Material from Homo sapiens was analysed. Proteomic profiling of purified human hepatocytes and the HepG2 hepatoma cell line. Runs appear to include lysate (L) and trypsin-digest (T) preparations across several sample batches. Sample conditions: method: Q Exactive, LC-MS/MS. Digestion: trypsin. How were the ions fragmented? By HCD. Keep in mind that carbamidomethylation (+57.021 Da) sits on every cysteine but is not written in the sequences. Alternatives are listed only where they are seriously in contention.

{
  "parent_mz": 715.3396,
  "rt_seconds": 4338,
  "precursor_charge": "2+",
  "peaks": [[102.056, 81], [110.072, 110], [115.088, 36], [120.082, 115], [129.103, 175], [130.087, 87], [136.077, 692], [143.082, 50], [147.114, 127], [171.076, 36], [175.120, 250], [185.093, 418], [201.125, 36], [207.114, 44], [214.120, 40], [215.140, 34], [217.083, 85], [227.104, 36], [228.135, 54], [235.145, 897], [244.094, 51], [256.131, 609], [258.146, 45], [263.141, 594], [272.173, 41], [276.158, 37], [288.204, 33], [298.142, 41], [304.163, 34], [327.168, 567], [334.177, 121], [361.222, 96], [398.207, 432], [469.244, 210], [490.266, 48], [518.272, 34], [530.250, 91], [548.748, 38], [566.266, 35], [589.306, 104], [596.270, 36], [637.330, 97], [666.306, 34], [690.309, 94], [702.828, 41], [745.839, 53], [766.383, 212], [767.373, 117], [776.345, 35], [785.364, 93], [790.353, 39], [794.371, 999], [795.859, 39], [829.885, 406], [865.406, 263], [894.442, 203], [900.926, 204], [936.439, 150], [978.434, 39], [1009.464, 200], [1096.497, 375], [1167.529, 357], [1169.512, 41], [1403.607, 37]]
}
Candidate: VYASN[Deamidated]QEFESVR 0.99
Modifications: deamidation on N5; Chemical formula: C62H92N16O23; Calculated mass: 1428.6521 Da; Precursor mass error: +8.8 ppm; Explained intensity: 40%
Peak identities: 235.15 -> a2; 136.08 -> immonium Y; 263.14 -> b2; 1096.50 -> y9; 1167.53 -> y10; 175.12 -> y1; 766.38 -> y6; 894.44 -> y7; 1009.46 -> y8; 334.18 -> b3; 120.08 -> immonium F; 637.33 -> y5; 361.22 -> y3; 102.06 -> immonium E; 490.27 -> y4; 548.75 -> y9^2